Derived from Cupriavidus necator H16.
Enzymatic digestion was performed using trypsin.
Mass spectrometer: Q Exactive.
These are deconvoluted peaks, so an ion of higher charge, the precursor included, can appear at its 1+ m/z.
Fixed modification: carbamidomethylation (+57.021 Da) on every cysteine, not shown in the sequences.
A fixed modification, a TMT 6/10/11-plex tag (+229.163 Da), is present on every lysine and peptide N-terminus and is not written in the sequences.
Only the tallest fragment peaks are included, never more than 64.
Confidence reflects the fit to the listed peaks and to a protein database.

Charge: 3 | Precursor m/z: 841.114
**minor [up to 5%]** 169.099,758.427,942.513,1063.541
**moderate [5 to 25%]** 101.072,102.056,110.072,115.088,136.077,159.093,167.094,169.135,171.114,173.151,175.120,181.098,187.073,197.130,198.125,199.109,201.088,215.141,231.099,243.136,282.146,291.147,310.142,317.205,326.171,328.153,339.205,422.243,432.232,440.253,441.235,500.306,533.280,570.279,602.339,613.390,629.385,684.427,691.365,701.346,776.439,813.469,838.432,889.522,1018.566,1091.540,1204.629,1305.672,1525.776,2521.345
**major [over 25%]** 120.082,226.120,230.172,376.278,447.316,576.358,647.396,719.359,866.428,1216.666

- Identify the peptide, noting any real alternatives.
  SDTWFPQLTPTELEAEAK, very strong

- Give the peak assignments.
  866.428 = b5, 719.359 = b4, 230.172 = intact tag, 226.120 = PQ internal, 376.278 = y1, 447.316 = y2, 120.082 = F immonium, 647.396 = y4, 1216.666 = y9, 576.358 = y3, 776.439 = y5, 1091.540 = b7, 838.432 = a5, 2521.345 = precursor, 432.232 = b2, 533.280 = b3, 328.153 = PTE internal, 691.365 = a4, 310.142 = PTE-H2O internal, 181.098 = TP-H2O internal, 199.109 = TP internal, 339.205 = PQL internal, 102.056 = E immonium, 889.522 = y6, 1305.672 = b9, 1204.629 = b8, 197.130 = LT-H2O internal, 171.114 = TP-CO internal, 159.093 = W immonium, 101.072 = Q immonium, 198.125 = PQ-CO internal, 701.346 = b4-H2O, 1018.566 = y7, 215.141 = LT internal, 440.253 = PQLT internal, 243.136 = EL internal, 570.279 = PTELE internal, 201.088 = EA internal, 441.235 = PTEL internal, 629.385 = y4-H2O, 231.099 = TE internal, 317.205 = b1, 758.427 = y5-H2O, 1063.541 = a7

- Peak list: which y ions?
  y1, y2, y3, y4, y5, y6, y7 and y9.

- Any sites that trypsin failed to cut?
  Missed cleavages: none.

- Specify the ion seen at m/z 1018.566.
  The annotation at m/z 1018.566 is y7, which stands for the last 7 residues (ELEAEAK), charge 1+.

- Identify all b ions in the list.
  b1, b2, b3, b4, b5, b7, b8 and b9.